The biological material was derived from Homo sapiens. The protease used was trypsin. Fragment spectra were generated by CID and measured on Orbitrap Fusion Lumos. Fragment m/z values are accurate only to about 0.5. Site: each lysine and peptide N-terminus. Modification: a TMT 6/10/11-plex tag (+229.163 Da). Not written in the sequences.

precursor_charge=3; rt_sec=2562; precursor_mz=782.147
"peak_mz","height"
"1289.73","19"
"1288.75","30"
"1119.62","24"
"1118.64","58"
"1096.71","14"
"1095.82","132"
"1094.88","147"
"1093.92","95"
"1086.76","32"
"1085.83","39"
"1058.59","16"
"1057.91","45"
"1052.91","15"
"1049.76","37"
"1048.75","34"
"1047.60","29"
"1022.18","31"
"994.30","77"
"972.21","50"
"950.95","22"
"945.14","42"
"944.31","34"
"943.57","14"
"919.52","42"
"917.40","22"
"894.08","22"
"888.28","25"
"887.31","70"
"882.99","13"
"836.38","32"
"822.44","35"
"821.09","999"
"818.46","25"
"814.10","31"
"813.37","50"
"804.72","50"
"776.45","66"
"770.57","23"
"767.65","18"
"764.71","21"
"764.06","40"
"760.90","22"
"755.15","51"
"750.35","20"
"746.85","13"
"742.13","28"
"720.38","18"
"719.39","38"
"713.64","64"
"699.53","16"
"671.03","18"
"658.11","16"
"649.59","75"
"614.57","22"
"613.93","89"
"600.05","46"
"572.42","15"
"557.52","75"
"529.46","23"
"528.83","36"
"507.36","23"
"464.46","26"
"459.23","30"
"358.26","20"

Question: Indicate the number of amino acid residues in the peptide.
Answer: The peptide has 17 residues.

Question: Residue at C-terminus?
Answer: R, that is, arginine.

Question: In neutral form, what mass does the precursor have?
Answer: The calculation (m/z − 1.00728) × 3 returns 2343.419 Da.

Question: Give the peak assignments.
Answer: 459.23: y4, 719.39: y6, 818.46: y7, 919.52: y8, 1047.60: y9, 1118.64: y10, 1288.75: y12, 994.30: y16^2+, 358.26: b1, 613.93: b7^2+, 649.59: b8^2+, 713.64: b9^2+, 764.06: b10^2+, 972.21: b14^2+, 720.38: y6 isotope, 1119.62: y10 isotope, 1289.73: y12 isotope

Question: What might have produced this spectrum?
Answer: QVLKEGIAQTVFLGLNR
Assignment confidence: near certain, 99%
Alternatives: n/a

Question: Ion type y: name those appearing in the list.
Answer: y4, y6, y7, y8, y9, y10, y12 and y16.

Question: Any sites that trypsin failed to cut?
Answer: 1 missed: after K4.

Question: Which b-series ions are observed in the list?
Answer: b1, b7, b8, b9, b10 and b14.

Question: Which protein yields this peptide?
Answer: Glutathione synthetase (GSS, P48637), residues 109 to 125.